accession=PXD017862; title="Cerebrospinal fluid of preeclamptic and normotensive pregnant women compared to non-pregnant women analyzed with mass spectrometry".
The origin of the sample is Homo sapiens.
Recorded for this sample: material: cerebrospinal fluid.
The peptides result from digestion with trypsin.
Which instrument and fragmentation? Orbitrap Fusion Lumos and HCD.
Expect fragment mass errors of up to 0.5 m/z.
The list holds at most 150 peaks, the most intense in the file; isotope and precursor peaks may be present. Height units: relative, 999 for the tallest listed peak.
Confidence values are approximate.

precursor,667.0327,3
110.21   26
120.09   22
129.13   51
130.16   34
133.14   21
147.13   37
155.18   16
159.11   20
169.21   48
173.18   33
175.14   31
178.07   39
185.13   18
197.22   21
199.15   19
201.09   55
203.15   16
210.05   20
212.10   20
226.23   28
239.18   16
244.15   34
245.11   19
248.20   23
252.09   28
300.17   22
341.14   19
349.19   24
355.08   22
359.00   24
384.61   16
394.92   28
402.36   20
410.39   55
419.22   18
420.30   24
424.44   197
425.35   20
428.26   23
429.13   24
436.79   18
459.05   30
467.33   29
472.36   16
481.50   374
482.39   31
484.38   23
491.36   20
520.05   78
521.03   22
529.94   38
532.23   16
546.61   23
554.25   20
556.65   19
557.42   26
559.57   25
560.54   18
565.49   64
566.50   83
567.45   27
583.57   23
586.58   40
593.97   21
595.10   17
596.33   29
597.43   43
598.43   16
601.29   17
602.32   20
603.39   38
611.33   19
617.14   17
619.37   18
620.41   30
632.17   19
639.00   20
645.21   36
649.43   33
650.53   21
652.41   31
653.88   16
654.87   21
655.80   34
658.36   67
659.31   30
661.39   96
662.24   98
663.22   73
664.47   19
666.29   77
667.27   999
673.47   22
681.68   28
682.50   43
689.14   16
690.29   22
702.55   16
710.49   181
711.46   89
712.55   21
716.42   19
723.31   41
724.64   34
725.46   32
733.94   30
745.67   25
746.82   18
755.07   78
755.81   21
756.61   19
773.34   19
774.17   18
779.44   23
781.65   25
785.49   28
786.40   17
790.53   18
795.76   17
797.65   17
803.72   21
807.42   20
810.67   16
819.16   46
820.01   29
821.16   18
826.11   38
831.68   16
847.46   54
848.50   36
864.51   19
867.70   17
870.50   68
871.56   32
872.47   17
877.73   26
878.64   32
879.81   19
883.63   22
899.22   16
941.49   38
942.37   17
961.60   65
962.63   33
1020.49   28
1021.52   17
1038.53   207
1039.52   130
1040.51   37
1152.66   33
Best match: VRVELLHNPAFCSLATTK, probability 0.99
PTMs: none | Chemical formula: C89H147N25O25S | Calculated mass: 1998.0721 Da | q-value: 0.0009 | From protein: Complement C3 (C3, P01024) | Protein positions: 862-879
Peaks accounted for: 120.09 imm(F), 147.13 y1, 175.14 y3^2, 178.07 b3^2, 248.20 y2, 349.19 y3, 420.30 y4, 424.44 b7^2, 467.33 b4-NH3, 481.50 b8^2, 484.38 b4, 520.05 y10^2, 529.94 b9^2, 565.49 b10^2, 597.43 b5, 598.43 b5 isotope, 603.39 y6-NH3, 620.41 y6, 645.21 y12^2, 661.39 prec-H2O^3, 682.50 a6, 710.49 b6, 711.46 b6 isotope, 723.31 y7, 826.11 b15^2, 847.46 b7, 848.50 b7 isotope, 870.50 y8, 871.56 y8 isotope, 941.49 y9, 942.37 y9 isotope, 961.60 b8, 962.63 b8 isotope, 1038.53 y10, 1039.52 y10 isotope, 1152.66 y11